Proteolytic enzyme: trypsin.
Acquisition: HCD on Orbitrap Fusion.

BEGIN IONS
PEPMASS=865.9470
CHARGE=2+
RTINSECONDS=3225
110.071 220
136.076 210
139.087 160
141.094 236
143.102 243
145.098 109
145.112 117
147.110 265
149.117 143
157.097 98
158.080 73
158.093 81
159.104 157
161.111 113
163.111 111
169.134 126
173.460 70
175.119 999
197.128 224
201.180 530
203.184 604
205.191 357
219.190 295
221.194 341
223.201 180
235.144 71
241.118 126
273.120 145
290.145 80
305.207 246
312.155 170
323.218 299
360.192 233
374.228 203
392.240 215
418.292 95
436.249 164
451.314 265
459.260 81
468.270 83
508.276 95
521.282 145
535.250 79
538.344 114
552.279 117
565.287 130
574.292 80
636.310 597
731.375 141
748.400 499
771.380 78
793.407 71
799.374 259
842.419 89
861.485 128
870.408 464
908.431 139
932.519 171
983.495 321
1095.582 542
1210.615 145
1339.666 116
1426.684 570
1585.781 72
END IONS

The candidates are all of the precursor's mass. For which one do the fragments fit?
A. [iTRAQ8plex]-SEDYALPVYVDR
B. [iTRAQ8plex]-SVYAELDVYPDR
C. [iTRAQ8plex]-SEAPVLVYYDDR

The answer is [iTRAQ8plex]-SEDYALPVYVDR, option A. In terms of matched b and y ions, the counts are 15 for A, 4 for B and 6 for C.

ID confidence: confident, 99%
Assignments: 136.076 is imm(Y), 158.093 is y1-NH3+, 175.119 is y1+, 273.120 is y2-NH3+, 290.145 is y2+, 360.192 is PVY internal, 392.240 is b1+, 459.260 is PVYV internal, 521.282 is b2+, 535.250 is y4-NH3+, 552.279 is y4+, 636.310 is b3+, 731.375 is y6-NH3+, 748.400 is y6+, 771.380 is a4+, 799.374 is b4+, 842.419 is a5+, 861.485 is y7+, 870.408 is b5+, 932.519 is y8+, 983.495 is b6+, 1095.582 is y9+, 1210.615 is y10+, 1339.666 is y11+